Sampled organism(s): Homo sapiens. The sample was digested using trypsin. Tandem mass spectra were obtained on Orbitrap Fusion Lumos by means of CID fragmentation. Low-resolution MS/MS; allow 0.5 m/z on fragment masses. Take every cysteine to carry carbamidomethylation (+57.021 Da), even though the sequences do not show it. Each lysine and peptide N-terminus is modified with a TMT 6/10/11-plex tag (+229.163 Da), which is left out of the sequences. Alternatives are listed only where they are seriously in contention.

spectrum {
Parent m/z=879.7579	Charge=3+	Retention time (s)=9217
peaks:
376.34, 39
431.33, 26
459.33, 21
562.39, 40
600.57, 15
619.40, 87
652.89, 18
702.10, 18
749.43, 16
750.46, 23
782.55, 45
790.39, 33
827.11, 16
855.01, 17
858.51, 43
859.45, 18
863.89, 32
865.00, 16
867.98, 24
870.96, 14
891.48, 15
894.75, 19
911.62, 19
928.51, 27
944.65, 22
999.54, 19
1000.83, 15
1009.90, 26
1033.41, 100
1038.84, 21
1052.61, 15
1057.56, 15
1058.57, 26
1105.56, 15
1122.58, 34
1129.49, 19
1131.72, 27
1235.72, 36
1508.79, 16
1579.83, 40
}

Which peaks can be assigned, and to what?
376.34: y1
431.33: b2-NH3
562.39: y3
619.40: y4
702.10: y10 2+
749.43: b5
782.55: y5
790.39: b13 2+
855.01: b14-H2O 2+
863.89: b14 2+
911.62: y6
928.51: b15 2+
1009.90: b16 2+
1038.84: b17 2+
1058.57: y7
1105.56: b9-NH3
1122.58: b9
1129.49: y8
1131.72: b19 2+
1235.72: b10
1508.79: b12
1579.83: b13

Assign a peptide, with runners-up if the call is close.
AFTEANDGSLCLAM(ox)EYGGEK
Confidence: confident, 99%
Competing matches: none in contention

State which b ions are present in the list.
b5, b9, b10, b12, b13, b14, b15, b16, b17 and b19.

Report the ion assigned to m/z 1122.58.
The m/z 1122.58 peak is b9, meaning the first 9 residues (AFTEANDGS), charge 1+.

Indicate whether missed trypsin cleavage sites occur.
Missed sites: 0.

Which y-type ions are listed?
y1, y3, y4, y5, y6, y7, y8 and y10.